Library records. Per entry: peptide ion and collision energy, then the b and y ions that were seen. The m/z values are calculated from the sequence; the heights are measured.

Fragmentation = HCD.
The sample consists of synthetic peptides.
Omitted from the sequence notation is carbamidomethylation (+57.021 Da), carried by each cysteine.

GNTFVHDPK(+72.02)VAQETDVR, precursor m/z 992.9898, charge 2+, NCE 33
172.072	37	b2
175.119	114	y1
273.119	185	b3
274.187	481	y2
389.214	20	y3
420.188	70	b4
490.262	46	y4
519.256	45	b5
607.822	23	y10++
619.305	29	y5
656.315	92	b6
733.865	105	y12++
747.363	34	y6
771.342	191	b7
783.400	25	y13++
818.400	146	y7
856.934	16	y14++
907.458	16	y15++
917.469	50	y8
1068.511	29	b9
1117.585	30	y9
1167.579	36	b10
1214.638	999	y10
1238.616	20	b11
1329.664	264	y11
1466.723	217	y12
1495.718	12	b13
1565.792	49	y13
1711.792	40	b15

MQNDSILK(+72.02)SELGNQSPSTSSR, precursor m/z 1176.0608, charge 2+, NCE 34
175.119	135	y1
260.106	206	b2
262.151	50	y2
349.183	160	y3
374.149	64	b3
450.231	52	y4
489.176	168	b4
537.263	44	y5
576.208	79	b5
634.315	586	y6
689.292	79	b6
721.348	315	y7
802.376	50	b7
849.406	118	y8
963.449	158	y9
1002.492	45	b8
1020.470	548	y10
1110.541	337	y20++
1133.555	399	y11
1262.597	262	y12
1349.629	999	y13
1549.745	637	y14
1662.829	450	y15
1775.913	61	y16
1862.945	61	y17

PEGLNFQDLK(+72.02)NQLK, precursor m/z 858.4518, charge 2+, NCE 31
147.113	526	y1
227.103	685	b2
260.197	267	y2
284.124	999	b3
388.255	165	y3
397.208	704	b4
502.298	468	y4
511.251	266	b5
658.320	147	b6
702.414	389	y5
745.404	33	y12++
786.378	254	b7
815.499	454	y6
901.405	134	b8
930.525	181	y7
1014.489	35	b9
1058.584	372	y8
1205.652	262	y9
1214.605	126	b10
1319.695	633	y10
1328.648	131	b11
1432.779	61	y11
1456.707	47	b12
1489.801	92	y12
1618.844	30	y13

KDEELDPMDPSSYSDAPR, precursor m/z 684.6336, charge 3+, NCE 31
175.119	324	y1
244.129	80	b2
272.172	268	y2
343.209	582	y3
354.669	45	y6++
365.666	30	b6++
458.236	376	y4
490.228	538	y9++
537.226	10	b9++
545.268	608	y5
547.741	14	y10++
615.298	244	b5
661.788	99	y12++
708.331	177	y6
730.325	999	b6
795.363	385	y7
827.378	97	b7
840.365	14	y15++
882.395	416	y8
958.419	259	b8
979.448	712	y9
1073.446	628	b9
1094.475	173	y10
1257.530	32	b11
1344.562	23	b12

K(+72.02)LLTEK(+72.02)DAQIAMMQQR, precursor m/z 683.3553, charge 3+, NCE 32
175.119	261	y1
281.642	10	y4++
303.178	86	y2
314.207	407	b2
347.162	96	y5++
427.292	343	b3
429.253	121	b6++
431.236	281	y3
439.223	23	y7++
486.766	158	b7++
503.252	7	y8++
522.285	127	b8++
528.339	63	b4
562.277	325	y4
586.314	454	b9++
596.284	12	y10++
642.856	41	b10++
657.382	165	b5
693.317	547	y5
764.354	999	y6
857.498	41	b6
877.438	388	y7
937.474	15	b15++
972.525	231	b7
1005.497	112	y8
1043.562	78	b8
1076.534	80	y9
1171.620	208	b9
1191.561	12	y10
1284.705	2	b10
1355.742	21	b11

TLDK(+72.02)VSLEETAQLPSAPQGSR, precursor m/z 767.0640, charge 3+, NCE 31
175.119	27	y1
215.139	65	b2
262.151	8	y2
272.646	24	y5++
308.164	17	y6++
319.172	21	y3
330.166	33	b3
351.680	5	y7++
358.695	2	b6++
400.206	178	y8++
447.231	2	y4
456.749	8	y9++
479.758	18	b8++
530.282	88	b4
544.280	145	b9++
544.284	145	y5
556.296	1	y11++
594.803	31	b10++
615.321	44	y6
629.350	76	b5
702.353	89	y7
716.383	35	b6
799.406	999	y8
799.420	999	b14++
829.467	17	b7
912.490	63	y9
958.509	29	b8
1040.548	57	y10
1087.552	31	b9
1099.569	1	y20++
1111.585	9	y11
1188.599	9	b10
1212.633	3	y12
1341.676	5	y13
1387.695	20	b12
1500.779	5	b13